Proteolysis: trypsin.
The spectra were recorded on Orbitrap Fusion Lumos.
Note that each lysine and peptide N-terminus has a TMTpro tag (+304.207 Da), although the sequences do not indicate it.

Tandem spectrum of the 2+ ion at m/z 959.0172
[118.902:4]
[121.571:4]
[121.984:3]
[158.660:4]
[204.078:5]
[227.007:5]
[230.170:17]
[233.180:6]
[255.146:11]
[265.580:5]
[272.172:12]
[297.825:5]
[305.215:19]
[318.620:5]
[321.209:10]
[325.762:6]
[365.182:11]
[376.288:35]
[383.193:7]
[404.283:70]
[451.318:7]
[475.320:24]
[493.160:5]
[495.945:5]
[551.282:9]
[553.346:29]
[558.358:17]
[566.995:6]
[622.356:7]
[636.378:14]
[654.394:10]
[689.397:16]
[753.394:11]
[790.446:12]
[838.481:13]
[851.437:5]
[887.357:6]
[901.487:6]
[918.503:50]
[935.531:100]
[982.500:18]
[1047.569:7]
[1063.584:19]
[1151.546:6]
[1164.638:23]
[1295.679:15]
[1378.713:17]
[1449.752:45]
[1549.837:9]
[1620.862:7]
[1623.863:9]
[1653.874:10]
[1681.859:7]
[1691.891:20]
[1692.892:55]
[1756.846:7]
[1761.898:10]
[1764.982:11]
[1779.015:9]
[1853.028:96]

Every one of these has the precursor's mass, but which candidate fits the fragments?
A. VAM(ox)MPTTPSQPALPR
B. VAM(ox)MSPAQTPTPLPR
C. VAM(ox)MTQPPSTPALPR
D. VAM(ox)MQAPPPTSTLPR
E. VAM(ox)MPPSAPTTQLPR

C, VAM(ox)MTQPPSTPALPR.

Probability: 0.99
Marked peaks: 272.172 [y2], 553.346 [y5], 654.394 [y6], 838.481 [y8], 935.531 [y9], 1063.584 [y10], 1164.638 [y11], 1295.679 [y12], 404.283 [b1], 475.320 [b2], 622.356 [b3], 753.394 [b4], 982.500 [b6], 255.146 [y2-NH3], 636.378 [y6-H2O], 918.503 [y9-NH3], 1378.713 [y13-CH4SO], 1449.752 [y14-CH4SO], 558.358 [b3-CH4SO], 689.397 [b4-CH4SO], 790.446 [b5-CH4SO], 376.288 [a1], 383.193 [internal PPST], 551.282 [internal PPSTPA], 305.215 [tag ion]